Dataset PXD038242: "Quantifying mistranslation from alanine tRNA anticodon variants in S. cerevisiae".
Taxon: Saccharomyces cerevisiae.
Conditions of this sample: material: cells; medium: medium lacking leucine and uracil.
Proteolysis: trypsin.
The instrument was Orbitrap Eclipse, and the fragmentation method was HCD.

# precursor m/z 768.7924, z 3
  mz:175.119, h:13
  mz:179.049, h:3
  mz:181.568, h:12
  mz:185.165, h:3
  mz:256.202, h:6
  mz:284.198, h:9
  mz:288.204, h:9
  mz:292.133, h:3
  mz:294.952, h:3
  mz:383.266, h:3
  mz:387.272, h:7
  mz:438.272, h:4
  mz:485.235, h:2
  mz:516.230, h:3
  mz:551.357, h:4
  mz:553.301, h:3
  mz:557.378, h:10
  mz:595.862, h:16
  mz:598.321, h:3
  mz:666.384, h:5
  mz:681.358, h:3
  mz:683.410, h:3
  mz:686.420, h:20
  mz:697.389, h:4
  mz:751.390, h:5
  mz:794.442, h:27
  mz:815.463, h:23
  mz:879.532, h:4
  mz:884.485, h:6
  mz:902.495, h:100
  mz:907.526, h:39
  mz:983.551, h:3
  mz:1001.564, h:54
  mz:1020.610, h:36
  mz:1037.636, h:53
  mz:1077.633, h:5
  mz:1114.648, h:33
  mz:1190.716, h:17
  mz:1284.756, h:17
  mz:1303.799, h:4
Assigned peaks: 175.119 y1 +R, 288.204 y2 +L, 387.272 y3 +V, 557.378 y4 +K(+42.01), 686.420 y5 +E, 815.463 y6 +E, 902.495 y7 +S, 1001.564 y8 +V, 1114.648 y9 +L, 1284.756 y10 +K(+42.01), 551.357 b5, 666.384 b6 +D, 794.442 b7 +Q, 907.526 b8 +L, 1020.610 b9 +I, 1190.716 b10 +K(+42.01), 595.862 b10²⁺, 1303.799 b11 +L, 884.485 y7-H2O, 983.551 y8-H2O, 879.532 a8, 256.202 int. IK(+42.01)-CO, 284.198 int. IK(+42.01), 383.266 int. K(+42.01)LV, 438.272 int. PIVQ, 485.235 int. QDQL, 516.230 int. SEEK(+42.01), 553.301 int. PIVQD, 681.358 int. PIVQDQ
Rank 1: IPIVQDQLIK(+42.01)LVSEEK(+42.01)VLR
Confidence: 90%
PTMs: acetylation on K10 and acetylation on K16
Chemical formula: C105H182N26O31
Calculated monoisotopic mass: 2303.3464 Da
Matched intensity: 83%
Cleavages seen: 14 of 18